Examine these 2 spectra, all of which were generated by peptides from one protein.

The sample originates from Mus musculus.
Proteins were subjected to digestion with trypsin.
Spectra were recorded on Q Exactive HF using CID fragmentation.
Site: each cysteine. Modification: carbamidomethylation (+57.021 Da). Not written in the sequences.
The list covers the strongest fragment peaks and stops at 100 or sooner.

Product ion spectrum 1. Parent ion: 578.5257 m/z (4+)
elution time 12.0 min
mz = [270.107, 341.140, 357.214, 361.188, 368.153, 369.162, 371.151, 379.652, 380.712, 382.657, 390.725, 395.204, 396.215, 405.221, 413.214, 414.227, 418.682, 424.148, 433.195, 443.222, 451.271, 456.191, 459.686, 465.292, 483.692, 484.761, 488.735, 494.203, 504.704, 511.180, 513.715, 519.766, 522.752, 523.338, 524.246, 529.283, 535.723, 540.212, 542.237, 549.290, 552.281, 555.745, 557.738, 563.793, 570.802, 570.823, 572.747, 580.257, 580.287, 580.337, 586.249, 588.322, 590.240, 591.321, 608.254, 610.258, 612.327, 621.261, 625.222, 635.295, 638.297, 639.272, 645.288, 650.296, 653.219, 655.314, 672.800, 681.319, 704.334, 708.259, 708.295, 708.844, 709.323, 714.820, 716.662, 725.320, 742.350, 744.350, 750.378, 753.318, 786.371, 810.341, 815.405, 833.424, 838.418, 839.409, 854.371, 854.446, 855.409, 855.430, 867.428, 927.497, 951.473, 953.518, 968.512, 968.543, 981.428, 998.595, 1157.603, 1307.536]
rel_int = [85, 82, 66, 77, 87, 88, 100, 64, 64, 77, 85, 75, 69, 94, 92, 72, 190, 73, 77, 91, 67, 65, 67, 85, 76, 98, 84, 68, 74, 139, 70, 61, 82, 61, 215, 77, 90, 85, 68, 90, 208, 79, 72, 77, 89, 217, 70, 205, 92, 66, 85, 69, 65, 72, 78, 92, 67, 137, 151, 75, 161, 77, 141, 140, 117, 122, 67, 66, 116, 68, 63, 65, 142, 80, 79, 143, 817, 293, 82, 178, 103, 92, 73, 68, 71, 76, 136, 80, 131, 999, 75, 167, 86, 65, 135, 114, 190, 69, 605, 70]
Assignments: y3 +HEK at 413.21, y5 +NQ at 655.31, y6 +S at 742.35, y7 +L at 855.43, y8 +I at 968.51, y8(2+) at 484.76, y10(2+) +AT at 570.80, b3 +KHE at 395.20, b4 +E at 524.25, b5 +D at 639.27, b7 +GG at 753.32, b8 +T at 854.37, b10(2+) +TD at 535.72, b11(2+) +T at 586.25, y5-NH3 at 638.30, y6-NH3 at 725.32, y11-H2O(2+) at 612.33, b5-H2O at 621.26, b7-H2O(2+) at 368.15, b8-H2O(2+) at 418.68, internal LSNQ at 443.22, internal HEED at 511.18
Assignment: KHEEDGGTTDTATILSNQHEK
Confidence in the match: confident
Close rivals: none found

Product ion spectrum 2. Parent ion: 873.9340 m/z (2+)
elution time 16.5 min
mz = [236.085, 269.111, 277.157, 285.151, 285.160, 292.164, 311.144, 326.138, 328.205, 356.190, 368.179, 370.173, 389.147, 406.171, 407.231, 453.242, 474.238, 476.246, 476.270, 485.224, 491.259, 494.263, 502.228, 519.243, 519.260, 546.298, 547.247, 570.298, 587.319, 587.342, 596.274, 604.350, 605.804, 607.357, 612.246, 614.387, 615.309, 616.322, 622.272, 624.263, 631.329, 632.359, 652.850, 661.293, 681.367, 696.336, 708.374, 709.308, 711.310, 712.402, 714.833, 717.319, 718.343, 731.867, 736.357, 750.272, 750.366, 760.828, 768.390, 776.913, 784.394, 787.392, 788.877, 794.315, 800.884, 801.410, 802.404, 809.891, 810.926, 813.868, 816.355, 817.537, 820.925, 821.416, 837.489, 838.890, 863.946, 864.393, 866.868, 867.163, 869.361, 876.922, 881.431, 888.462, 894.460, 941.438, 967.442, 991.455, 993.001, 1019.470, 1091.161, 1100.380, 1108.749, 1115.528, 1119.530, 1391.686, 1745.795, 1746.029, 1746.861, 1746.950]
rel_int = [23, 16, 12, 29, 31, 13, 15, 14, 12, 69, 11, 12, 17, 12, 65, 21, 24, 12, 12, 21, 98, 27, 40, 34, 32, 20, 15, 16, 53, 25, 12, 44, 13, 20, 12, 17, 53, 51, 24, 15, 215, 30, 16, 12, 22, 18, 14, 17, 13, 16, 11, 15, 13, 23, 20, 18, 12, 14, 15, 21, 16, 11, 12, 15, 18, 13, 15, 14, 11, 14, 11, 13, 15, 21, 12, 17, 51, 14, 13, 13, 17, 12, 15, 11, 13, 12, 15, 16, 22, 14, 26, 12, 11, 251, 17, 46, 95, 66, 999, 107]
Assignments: y3 +PYK at 407.23, y4 +S at 494.26, y5 +H at 631.33, y6 +H at 768.39, y9 +PSY at 1115.53, y11 +YL at 1391.69, y11(2+) at 696.34, y12(2+) +A at 731.87, y13(2+) +N at 788.88, b3 +LGN at 285.15, b4 +A at 356.19, b5 +Y at 519.26, b14(2+) at 800.88, y4-H2O at 476.25, y6-H2O at 750.37, y10-H2O(2+) at 605.80, b5-NH3 at 502.23, b6-NH3 at 615.31, precursor at 1746.86, internal GNAY at 406.17, internal PSYHH at 622.27, internal PSYHHS at 709.31
Assignment: LGNAYLPSYHHSPYK
Confidence in the match: confident
Close rivals: none found

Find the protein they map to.
E3 ubiquitin-protein ligase PDZRN3 (Pdzrn3, Q69ZS0).

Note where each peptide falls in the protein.
KHEEDGGTTDTATILSNQHEK (547-567), LGNAYLPSYHHSPYK (852-866).

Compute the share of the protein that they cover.
36 of 1063 residues, which is 3%.